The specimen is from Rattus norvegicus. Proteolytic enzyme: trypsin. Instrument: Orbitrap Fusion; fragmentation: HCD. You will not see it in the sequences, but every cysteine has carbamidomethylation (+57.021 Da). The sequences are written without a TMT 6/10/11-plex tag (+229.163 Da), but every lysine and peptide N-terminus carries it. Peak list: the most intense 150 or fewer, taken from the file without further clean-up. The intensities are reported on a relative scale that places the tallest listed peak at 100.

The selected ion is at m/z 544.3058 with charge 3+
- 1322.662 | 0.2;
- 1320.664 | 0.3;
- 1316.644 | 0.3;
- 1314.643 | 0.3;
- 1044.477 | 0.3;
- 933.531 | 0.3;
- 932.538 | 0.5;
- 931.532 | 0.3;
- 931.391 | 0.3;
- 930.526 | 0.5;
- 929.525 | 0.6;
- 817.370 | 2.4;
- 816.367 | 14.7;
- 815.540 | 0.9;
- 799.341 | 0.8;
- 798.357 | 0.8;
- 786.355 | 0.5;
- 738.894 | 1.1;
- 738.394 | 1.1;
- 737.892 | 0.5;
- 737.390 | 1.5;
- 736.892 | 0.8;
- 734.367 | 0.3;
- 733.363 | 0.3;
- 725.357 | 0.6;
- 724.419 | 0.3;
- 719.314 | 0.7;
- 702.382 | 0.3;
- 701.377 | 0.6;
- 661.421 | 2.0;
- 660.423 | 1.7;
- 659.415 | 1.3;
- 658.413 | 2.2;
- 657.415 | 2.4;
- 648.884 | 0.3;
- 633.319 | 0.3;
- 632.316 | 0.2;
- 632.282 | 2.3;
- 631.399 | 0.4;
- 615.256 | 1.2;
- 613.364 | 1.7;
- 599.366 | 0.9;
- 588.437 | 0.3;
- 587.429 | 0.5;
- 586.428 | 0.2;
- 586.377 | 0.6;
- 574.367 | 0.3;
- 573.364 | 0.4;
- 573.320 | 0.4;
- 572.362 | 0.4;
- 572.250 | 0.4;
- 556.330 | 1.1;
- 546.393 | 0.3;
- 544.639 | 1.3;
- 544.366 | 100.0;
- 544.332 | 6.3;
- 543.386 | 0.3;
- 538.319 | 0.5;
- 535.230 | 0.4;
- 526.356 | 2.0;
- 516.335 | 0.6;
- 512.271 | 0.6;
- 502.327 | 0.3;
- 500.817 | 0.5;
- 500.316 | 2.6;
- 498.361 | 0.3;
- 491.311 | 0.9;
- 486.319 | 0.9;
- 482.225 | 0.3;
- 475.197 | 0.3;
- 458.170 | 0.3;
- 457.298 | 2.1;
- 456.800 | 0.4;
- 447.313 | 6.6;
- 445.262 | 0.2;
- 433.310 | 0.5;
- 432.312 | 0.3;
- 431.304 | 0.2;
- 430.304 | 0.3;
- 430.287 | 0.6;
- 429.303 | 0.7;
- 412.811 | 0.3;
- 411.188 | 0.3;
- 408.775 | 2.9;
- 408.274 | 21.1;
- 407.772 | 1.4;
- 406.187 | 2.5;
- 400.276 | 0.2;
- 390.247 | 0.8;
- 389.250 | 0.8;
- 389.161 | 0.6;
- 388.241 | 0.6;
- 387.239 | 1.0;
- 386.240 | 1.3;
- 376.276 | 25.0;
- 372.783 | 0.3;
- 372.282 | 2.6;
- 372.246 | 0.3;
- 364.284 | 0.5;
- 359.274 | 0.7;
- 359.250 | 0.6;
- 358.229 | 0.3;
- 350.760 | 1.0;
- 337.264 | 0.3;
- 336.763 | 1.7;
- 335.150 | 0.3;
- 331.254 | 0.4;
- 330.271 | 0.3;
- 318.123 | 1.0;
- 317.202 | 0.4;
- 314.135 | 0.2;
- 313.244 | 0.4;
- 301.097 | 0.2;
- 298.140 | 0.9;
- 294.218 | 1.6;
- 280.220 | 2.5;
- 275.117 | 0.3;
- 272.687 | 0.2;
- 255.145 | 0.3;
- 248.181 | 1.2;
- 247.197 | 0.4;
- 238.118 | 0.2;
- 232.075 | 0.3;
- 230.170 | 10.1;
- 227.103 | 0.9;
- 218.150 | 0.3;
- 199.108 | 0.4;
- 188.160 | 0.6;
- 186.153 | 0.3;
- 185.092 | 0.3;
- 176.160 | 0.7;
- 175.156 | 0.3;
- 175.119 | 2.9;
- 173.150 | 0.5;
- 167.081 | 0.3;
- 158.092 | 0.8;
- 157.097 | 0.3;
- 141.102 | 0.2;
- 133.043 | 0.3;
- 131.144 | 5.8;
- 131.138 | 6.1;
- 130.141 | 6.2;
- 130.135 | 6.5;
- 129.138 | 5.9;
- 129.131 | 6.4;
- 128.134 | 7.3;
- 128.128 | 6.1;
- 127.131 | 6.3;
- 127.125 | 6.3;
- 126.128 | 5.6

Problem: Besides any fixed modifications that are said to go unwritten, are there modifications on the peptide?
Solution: No modifications to list.

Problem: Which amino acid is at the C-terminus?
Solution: Arginine, R.

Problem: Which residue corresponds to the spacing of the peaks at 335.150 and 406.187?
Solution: The spacing of 71.037 matches alanine (A), whose residue mass is 71.037.

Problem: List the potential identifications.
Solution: KLDPSPEACR (confident, 99%)

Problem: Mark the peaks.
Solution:
mz,ion
126.13,reporter ion
127.13,reporter ion
127.13,reporter ion
128.13,reporter ion
128.13,reporter ion
129.13,reporter ion
129.14,reporter ion
130.14,reporter ion
130.14,reporter ion
131.14,reporter ion
131.14,reporter ion
133.04,C(cam) immonium
158.09,y1-17
175.12,y1
230.17,tag ion
294.22,b1^2
298.14,internal-PEA
314.14,internal-SPE
318.12,y2-17
335.15,y2
350.76,b2^2
389.16,y3-17
406.19,y3
408.27,b3^2
408.78,b3^2 iso1
411.19,internal-PSPE
456.80,b4^2
458.17,internal-PEAC
482.23,internal-PSPEA
491.31,b5-18^2
500.32,b5^2
500.82,b5^2 iso1
535.23,y4
587.43,b1
588.44,b1 iso1
613.36,b7^2
615.26,y5-17
632.28,y5
648.88,b8^2
719.31,y6
798.36,y7-18
799.34,y7-17
815.54,b3
816.37,y7
817.37,y7 iso1
931.39,y8
1044.48,y9

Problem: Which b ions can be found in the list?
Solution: b1, b2, b3, b4, b5, b7 and b8.

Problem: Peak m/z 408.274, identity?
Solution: You are looking at b3^2 at m/z 408.274, which corresponds to the first 3 residues (KLD), charge 2+.

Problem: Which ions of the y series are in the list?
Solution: y1, y2, y3, y4, y5, y6, y7, y8 and y9.

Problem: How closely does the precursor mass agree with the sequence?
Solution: Theoretical m/z 544.3044; mass error +2.5 ppm.